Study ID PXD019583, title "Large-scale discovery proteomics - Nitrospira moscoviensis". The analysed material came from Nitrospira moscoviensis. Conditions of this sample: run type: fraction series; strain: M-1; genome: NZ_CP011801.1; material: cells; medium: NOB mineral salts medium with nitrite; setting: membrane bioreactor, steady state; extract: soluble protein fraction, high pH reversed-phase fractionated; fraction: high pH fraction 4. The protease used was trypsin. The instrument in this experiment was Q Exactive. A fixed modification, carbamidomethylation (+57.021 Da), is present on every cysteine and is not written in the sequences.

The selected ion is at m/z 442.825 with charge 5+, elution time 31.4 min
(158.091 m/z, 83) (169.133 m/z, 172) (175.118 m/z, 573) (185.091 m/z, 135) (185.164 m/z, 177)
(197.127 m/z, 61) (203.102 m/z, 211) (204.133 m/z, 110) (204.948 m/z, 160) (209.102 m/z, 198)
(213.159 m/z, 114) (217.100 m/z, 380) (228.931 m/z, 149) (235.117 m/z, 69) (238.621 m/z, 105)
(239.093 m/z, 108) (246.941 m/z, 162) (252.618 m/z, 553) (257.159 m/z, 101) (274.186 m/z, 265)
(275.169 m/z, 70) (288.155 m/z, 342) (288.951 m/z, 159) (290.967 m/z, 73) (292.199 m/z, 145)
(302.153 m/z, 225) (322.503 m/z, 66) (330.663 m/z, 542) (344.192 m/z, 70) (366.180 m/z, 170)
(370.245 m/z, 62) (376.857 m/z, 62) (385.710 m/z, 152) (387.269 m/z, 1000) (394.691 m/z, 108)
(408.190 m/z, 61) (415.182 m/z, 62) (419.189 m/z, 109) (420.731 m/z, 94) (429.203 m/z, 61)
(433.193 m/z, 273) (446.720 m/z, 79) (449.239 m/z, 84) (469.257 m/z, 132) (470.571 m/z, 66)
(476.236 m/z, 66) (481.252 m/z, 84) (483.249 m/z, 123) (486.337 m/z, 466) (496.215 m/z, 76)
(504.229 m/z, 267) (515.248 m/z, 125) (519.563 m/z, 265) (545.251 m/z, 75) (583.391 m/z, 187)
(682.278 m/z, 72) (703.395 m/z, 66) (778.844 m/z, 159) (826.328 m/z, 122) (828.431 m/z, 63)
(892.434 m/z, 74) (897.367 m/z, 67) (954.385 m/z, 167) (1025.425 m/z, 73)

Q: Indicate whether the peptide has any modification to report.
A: None.

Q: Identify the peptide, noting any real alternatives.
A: HASHAVGAGSADGHSVDAPVLVR - 99%

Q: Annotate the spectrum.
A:
* 158.091 = y1-NH3
* 169.133 = int(PV-CO)
* 175.118 = y1
* 185.164 = int(VL-CO)
* 197.127 = int(PV)
* 209.102 = b2
* 213.159 = int(VL)
* 217.100 = b4^2+
* 252.618 = b5^2+
* 257.159 = y2-NH3
* 274.186 = y2
* 292.199 = y5^2+
* 302.153 = b6^2+
* 330.663 = b7^2+
* 366.180 = b8^2+
* 370.245 = y3-NH3
* 387.269 = y3
* 394.691 = b9^2+
* 415.182 = b4-H2O
* 419.189 = b14^3+
* 429.203 = b10-H2O^2+
* 433.193 = b4
* 476.236 = a5
* 486.337 = y4
* 504.229 = b5
* 519.563 = b17^3+
* 583.391 = y5
* 778.844 = b17^2+

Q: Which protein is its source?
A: ABC transporter, ATP-binding protein NrtD (NITMOv2_1273, A0A0K2G9Q5), residues 257 to 279.

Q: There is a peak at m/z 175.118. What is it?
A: The signal at m/z 175.118 is annotated y1: the last residue (R), charge 1+.

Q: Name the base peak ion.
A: The peak at m/z 387.269 is the ion y3, which here means the last 3 residues (LVR), charge 1+.